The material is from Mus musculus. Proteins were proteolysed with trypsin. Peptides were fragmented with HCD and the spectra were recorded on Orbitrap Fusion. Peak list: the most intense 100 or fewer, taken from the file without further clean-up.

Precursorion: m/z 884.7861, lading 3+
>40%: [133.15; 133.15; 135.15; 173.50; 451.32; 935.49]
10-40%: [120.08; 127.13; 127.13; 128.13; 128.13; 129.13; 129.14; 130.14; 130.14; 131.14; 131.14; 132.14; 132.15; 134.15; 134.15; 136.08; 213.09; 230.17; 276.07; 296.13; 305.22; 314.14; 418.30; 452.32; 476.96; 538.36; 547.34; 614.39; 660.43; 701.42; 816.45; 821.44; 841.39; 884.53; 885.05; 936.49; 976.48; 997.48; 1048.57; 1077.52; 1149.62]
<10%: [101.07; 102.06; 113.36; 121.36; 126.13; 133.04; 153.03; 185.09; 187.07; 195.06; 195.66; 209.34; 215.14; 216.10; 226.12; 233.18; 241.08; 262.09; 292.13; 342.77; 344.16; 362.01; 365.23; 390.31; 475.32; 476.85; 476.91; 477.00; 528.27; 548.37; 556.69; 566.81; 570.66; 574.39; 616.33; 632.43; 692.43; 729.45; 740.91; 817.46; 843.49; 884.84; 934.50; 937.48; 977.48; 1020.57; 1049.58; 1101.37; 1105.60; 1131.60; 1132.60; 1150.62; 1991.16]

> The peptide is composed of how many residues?
The peptide is 17 residues long.

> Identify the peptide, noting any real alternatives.
(tmtpro)-LEIC(cam)N(deam)LTPDTLTC(cam)DSYK(tmtpro)
Assignment confidence: 0.98
Could also be: none in contention

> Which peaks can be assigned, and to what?
- 451.32: y1
- 614.39: y2
- 701.42: y3
- 816.45: y4
- 976.48: y5
- 1077.52: y6
- 418.30: b1
- 547.34: b2
- 660.43: b3
- 935.49: b5
- 1048.57: b6
- 1149.62: b7
- 1131.60: b7-H2O
- 390.31: a1
- 632.43: a3
- 1020.57: a6
- 185.09: int. PD-CO
- 213.09: int. PD
- 215.14: int. LT
- 262.09: int. TC(cam)
- 276.07: int. C(cam)N(deam)
- 296.13: int. TPD-H2O
- 314.14: int. TPD
- 528.27: int. PDTLT
- 102.06: imm E
- 133.04: imm C(cam)
- 136.08: imm Y
- 305.22: tag ion
- 126.13: reporter
- 127.13: reporter
- 127.13: reporter
- 128.13: reporter
- 128.13: reporter
- 129.13: reporter
- 129.14: reporter
- 130.14: reporter
- 130.14: reporter
- 131.14: reporter
- 131.14: reporter
- 132.14: reporter
- 132.15: reporter
- 133.15: reporter
- 133.15: reporter
- 134.15: reporter
- 134.15: reporter
- 135.15: reporter
- 452.32: y1 iso1
- 936.49: b5 iso1
- 977.48: y5 iso1
- 1049.58: b6 iso1
- 1132.60: b7-H2O iso1
- 1150.62: b7 iso1